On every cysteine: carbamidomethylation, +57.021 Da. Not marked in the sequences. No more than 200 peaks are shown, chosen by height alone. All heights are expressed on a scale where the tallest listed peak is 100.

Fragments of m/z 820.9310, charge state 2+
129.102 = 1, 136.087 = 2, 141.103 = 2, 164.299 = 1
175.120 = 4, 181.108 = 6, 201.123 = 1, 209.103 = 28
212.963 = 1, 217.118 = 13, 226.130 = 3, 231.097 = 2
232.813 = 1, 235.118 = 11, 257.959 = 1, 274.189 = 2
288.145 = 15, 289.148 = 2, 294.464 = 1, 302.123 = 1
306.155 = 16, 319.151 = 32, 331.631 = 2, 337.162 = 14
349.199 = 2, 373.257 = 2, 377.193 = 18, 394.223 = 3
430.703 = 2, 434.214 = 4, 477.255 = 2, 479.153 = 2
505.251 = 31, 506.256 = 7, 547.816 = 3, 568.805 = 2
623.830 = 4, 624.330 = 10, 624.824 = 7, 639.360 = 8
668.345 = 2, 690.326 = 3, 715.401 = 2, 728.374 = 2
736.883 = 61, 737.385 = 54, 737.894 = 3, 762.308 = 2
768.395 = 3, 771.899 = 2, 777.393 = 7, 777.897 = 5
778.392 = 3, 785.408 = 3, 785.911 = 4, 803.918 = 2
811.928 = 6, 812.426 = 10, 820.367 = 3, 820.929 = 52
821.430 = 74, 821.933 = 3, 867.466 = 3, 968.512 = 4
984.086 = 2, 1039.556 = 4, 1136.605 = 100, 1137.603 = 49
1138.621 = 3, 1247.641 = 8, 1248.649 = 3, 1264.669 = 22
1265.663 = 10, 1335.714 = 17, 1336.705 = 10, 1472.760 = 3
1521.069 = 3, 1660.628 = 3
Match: APHAQPATVEHEVVR
Certainty: high
Elemental formula: C71H113N23O22 | Mass error: +2.7 ppm | Bonds covered: 13 of 14 | Species: Homo sapiens
Fragment matches: 141.103 a2; 175.120 y1; 181.108 internal HA-CO; 201.123 internal TV; 209.103 internal HA; 235.118 internal PH; 274.189 y2; 288.145 b3-H2O; 289.148 b3-H2O iso1; 306.155 b3; 337.162 internal HAQ; 349.199 a4; 373.257 y3; 377.193 b4; 434.214 internal PHAQ; 477.255 a5; 505.251 b5; 506.256 b5 iso1; 568.805 y10^2; 623.830 y11-H2O^2; 624.330 y11-NH3^2; 639.360 y5; 668.345 y12^2; 728.374 y13-NH3^2; 736.883 y13^2; 737.385 y13^2 iso1; 768.395 y6; 785.408 y14^2; 785.911 y14^2 iso1; 811.928 prec-H2O^2; 812.426 prec-NH3^2; 820.929 prec^2; 821.430 prec^2 iso1; 821.933 prec^2 iso2; 867.466 y7; 968.512 y8; 1039.556 y9; 1136.605 y10; 1137.603 y10 iso1; 1247.641 y11-NH3; 1248.649 y11-NH3 iso1; 1264.669 y11; 1265.663 y11 iso1; 1335.714 y12; 1472.760 y13

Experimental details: This one is from Homo sapiens. Proteins were cut into peptides with trypsin. How were the ions fragmented? By HCD.